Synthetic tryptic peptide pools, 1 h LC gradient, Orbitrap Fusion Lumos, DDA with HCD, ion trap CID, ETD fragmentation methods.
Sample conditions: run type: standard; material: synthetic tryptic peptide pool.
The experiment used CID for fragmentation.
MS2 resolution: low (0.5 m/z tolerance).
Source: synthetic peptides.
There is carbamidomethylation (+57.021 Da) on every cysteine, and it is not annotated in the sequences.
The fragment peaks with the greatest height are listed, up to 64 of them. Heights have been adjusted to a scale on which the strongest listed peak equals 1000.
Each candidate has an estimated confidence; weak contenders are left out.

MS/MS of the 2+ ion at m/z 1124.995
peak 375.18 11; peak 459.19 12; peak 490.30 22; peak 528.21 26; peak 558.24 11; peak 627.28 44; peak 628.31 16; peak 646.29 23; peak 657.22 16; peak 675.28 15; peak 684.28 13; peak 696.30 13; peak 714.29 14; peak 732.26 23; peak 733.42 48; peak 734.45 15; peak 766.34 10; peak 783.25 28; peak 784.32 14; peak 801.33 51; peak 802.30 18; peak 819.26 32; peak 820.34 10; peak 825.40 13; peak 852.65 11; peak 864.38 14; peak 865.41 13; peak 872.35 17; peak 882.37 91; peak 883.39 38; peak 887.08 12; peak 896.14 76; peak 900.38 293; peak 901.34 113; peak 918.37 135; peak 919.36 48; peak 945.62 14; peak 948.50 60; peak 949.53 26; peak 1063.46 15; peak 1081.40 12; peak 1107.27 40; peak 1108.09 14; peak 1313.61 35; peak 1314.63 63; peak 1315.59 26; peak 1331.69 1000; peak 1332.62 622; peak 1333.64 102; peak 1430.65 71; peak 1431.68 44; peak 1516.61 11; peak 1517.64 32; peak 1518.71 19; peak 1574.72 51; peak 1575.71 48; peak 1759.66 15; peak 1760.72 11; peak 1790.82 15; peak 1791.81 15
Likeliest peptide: DEDVSEGSVPNGDSQSGVDSLR, 0.99
Elemental formula: C88H141N27O42 | Theoretical neutral mass: 2247.9727 Da | Bonds covered: 11 of 21 | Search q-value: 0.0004
Ions assigned:
375.18  y3
490.30  y4
646.29  y6
733.42  y7
948.50  y9
1063.46  y10
1331.69  y13
1430.65  y14
1517.64  y15
1574.72  y16
896.14  y18²⁺
459.19  b4
675.28  b6
732.26  b7
819.26  b8
918.37  b9
1516.61  b15
1313.61  y13-H2O
1314.63  y13-NH3
528.21  b5-H2O
714.29  b7-H2O
801.33  b8-H2O
900.38  b9-H2O
734.45  y7 M+1
802.30  b8-H2O M+1
820.34  b8 M+1
901.34  b9-H2O M+1
919.36  b9 M+1
949.53  y9 M+1
1315.59  y13-NH3 M+1
1332.62  y13 M+1
1431.68  y14 M+1
1518.71  y15 M+1